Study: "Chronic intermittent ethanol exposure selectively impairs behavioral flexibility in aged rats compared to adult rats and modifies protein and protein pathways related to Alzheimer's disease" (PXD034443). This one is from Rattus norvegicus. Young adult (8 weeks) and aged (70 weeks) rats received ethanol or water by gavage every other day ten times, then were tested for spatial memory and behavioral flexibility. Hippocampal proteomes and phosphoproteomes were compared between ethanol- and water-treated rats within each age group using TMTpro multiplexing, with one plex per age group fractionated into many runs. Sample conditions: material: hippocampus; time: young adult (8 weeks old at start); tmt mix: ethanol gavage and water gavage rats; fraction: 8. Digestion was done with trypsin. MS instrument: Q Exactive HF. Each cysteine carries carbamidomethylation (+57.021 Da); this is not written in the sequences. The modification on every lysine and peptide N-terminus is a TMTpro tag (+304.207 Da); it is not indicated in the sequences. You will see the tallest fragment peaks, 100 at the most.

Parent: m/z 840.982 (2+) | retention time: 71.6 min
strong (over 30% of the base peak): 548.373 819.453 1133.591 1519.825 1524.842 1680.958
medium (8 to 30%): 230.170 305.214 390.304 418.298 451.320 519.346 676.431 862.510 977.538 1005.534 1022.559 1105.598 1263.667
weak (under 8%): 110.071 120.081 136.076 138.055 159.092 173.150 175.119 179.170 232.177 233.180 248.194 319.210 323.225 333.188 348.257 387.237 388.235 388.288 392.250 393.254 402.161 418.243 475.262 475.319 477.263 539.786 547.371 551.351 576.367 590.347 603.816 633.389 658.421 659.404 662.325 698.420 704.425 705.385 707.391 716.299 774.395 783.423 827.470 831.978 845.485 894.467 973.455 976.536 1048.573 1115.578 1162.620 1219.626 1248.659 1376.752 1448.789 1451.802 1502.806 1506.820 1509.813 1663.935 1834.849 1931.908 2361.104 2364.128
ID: LTGGAN(+0.98)WQPK
Estimated probability: 99%
Molecular formula: C64[13C]14H123N15[15N]4O21; Matched intensity: 66%; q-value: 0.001; Source protein: Clathrin coat assembly protein AP180 (Snap91, Q05140); Location: 801-810; Organism: Rattus norvegicus
Annotation: 159.092 immonium W; 305.214 whole tag; 390.304 a1; 418.298 b1; 451.320 y1; 519.346 b2; 548.373 y2; 576.367 b3; 633.389 b4; 658.421 y3-H2O; 659.404 y3-NH3; 676.431 y3; 704.425 b5; 819.453 b6; 831.978 precursor-H2O²⁺; 845.485 y4-NH3; 862.510 y4; 977.538 y5; 1005.534 b7; 1048.573 y6; 1105.598 y7; 1115.578 b8-H2O; 1133.591 b8; 1162.620 y8; 1263.667 y9; 1680.958 precursor